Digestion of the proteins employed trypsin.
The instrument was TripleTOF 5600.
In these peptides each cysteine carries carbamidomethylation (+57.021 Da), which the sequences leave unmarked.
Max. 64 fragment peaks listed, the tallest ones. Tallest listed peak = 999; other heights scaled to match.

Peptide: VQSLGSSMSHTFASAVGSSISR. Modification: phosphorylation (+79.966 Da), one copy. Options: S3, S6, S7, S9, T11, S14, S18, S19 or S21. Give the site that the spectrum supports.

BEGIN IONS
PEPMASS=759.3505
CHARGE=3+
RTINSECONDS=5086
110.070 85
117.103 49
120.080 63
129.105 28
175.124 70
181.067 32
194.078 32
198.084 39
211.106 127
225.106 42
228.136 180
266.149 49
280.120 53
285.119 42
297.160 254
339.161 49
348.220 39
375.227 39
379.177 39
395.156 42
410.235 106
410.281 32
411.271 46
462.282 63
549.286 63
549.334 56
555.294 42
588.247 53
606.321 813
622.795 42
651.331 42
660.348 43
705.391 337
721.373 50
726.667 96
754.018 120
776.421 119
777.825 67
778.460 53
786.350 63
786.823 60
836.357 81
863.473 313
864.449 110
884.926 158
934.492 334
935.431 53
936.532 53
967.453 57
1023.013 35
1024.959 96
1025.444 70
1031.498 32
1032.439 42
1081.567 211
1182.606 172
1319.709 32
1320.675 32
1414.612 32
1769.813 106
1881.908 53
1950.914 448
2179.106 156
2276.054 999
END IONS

Position of the modification: S3. Written out: VQS[Phospho]LGSSMSHTFASAVGSSISR. The site that agrees with y18^2 at 884.926 and y19 at 1881.908 is S3 and not S6. y18^2 at 884.926 and y19 at 1881.908 can be matched with the modification on S3, but not with it on S7. On the basis of y18^2 at 884.926 and y19 at 1881.908, the site that fits is S3, not S9.

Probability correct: 95%
Fragment ions: 606.321 (y6); 705.391 (y7); 776.421 (y8); 863.473 (y9); 934.492 (y10); 1081.567 (y11); 1182.606 (y12); 660.348 (y13^2); 884.926 (y18^2); 1881.908 (y19); 1024.959 (y20^2); 228.136 (b2); 266.149 (y5-H2O^2); 651.331 (y13-H2O^2); 1950.914 (y20-H3PO4); 211.106 (b2-NH3); 297.160 (b3-H3PO4); 410.235 (b4-H3PO4); 622.795 (b12-H3PO4^2); 777.825 (b15-NH3^2); 2276.054 (precursor); 110.070 (imm(H)); 120.080 (imm(F))